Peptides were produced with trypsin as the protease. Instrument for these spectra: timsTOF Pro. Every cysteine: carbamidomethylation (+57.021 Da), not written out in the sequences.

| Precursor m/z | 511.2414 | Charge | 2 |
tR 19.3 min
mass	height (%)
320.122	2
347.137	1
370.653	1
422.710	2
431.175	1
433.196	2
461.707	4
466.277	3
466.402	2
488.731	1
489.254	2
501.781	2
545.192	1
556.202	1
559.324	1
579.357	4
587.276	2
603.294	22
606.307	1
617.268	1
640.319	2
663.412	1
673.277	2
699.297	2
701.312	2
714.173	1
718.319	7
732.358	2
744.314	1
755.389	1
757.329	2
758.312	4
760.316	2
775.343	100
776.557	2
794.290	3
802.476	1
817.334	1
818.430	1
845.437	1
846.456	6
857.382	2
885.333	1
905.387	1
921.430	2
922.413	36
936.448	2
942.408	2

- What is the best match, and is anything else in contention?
  VFGDNQWR, 0.99

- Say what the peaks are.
  320.122 internal FGD, 461.707 y7^2+, 489.254 y3, 603.294 y4, 718.319 y5, 757.329 y6-H2O, 758.312 y6-NH3, 775.343 y6, 905.387 y7-NH3, 922.413 y7

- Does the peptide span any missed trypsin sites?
  Zero missed sites.